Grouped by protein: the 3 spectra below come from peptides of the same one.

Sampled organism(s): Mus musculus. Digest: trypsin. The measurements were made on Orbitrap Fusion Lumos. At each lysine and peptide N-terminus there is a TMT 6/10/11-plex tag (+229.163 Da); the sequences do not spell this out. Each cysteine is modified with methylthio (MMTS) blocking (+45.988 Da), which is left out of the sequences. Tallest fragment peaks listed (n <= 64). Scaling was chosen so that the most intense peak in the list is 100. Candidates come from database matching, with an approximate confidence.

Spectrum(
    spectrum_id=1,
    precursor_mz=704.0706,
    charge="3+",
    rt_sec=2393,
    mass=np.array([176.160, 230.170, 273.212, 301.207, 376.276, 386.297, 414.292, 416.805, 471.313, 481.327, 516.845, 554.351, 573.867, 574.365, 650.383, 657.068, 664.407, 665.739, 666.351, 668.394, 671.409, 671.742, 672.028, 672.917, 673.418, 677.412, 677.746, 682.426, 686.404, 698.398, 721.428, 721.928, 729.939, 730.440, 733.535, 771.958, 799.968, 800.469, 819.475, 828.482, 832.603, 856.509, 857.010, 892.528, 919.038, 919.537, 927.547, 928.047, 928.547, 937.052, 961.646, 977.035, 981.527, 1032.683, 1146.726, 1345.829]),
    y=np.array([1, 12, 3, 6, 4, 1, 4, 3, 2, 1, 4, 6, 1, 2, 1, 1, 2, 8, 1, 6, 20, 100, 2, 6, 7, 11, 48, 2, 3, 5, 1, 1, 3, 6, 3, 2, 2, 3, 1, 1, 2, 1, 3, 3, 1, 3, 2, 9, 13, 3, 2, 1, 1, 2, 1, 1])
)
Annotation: tag ion at 230.170, a1 at 273.212, b1 at 301.207, y1 at 376.276, a2 at 386.297, b2 at 414.292, y3^2 at 416.805, b3 at 471.313, y4^2 at 481.327, y5^2 at 516.845, b4-98 at 554.351, y6^2 at 573.867, y6^2 iso1 at 574.365, y8-17^2 at 664.407, b5-98 at 668.394, precursor-98^3 at 671.409, y8^2 at 672.917, y8^2 iso1 at 673.418, precursor-17^3 at 698.398, y9-17^2 at 721.428, y9-17^2 iso1 at 721.928, y9^2 at 729.939, y2 at 733.535, y11-98^2 at 799.968, y11-98^2 iso1 at 800.469, y3 at 832.603, y12-98^2 at 856.509, y4 at 961.646, y5 at 1032.683, y6 at 1146.726
Candidate sequences:
1. ALGT(+79.97)NPTNAEVKK | very strong, 98%

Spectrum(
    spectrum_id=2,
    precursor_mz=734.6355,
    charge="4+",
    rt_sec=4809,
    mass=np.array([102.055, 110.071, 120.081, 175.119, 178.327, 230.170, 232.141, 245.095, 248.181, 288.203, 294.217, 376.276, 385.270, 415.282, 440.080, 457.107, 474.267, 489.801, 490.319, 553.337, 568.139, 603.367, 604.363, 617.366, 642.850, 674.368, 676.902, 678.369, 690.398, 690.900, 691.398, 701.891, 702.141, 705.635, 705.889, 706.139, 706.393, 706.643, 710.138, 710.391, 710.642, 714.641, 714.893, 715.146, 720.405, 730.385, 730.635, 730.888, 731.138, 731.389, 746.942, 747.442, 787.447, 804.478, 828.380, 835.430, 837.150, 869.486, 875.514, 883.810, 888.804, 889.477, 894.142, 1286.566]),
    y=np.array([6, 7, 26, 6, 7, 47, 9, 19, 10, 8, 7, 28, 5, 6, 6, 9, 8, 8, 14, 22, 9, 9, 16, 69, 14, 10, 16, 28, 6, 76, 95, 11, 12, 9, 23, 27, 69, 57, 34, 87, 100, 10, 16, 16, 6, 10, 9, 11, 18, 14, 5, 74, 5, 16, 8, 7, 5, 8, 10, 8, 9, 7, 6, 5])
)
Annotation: Imm-E at 102.055, Imm-F at 120.081, tag ion at 230.170, b1^2 at 294.217, y1 at 376.276, b3^2 at 415.282, y2 at 490.319, b5^2 at 553.337, y3 at 604.363, b6^2 at 617.366, b7^2 at 690.900, b7^2 iso1 at 691.398, precursor-17^4 at 730.385, precursor-17^4 iso1 at 730.635, precursor-17^4 iso2 at 730.888, precursor-17^4 iso3 at 731.138, b8^2 at 747.442
Candidate sequences:
1. KIEFEQFLPMMQAIS(+79.97)NNK | strong, 90%

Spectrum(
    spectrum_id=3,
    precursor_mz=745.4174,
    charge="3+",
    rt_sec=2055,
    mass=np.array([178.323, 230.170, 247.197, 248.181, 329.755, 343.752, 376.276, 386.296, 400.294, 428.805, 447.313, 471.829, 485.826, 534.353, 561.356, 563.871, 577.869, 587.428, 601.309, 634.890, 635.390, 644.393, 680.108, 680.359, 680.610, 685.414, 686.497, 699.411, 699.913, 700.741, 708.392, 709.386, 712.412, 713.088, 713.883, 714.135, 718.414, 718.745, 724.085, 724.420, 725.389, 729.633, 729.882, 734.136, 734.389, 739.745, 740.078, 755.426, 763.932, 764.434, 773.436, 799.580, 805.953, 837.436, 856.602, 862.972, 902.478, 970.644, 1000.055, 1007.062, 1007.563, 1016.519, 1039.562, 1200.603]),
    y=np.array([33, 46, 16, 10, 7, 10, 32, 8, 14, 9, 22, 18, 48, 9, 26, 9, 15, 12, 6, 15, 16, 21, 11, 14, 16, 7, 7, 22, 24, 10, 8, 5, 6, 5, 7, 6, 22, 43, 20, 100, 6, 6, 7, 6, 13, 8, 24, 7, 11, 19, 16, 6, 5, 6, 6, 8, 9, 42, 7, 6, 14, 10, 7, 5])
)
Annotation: tag ion at 230.170, b2^2 at 343.752, y1 at 376.276, b3^2 at 400.294, b4^2 at 428.805, y2 at 447.313, b5^2 at 485.826, b6^2 at 534.353, y3 at 561.356, b7^2 at 577.869, b1 at 587.428, b8^2 at 634.890, b8^2 iso1 at 635.390, y4-64 at 644.393, b2 at 686.497, b9^2 at 699.411, b9^2 iso1 at 699.913, y4 at 708.392, precursor-64^3 at 724.085, precursor-17^3 at 739.745, b10-17^2 at 755.426, b10^2 at 763.932, b10^2 iso1 at 764.434, y5-64 at 773.436, b3 at 799.580, y5 at 837.436, b4 at 856.602, y6-64 at 902.478, b5 at 970.644, y7-64 at 1016.519, y9-64 at 1200.603
Candidate sequences:
1. KVLGNPSNEEM(+15.99)NAK | very strong, 99%

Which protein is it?
Myosin light chain 1/3, skeletal muscle isoform (Myl1, P05977).

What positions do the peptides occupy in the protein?
ALGTNPTNAEVKK (75-87), KVLGNPSNEEMNAK (87-100), KIEFEQFLPMMQAISNNK (101-118).

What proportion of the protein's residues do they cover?
covered=44; length=188 residues; coverage=23%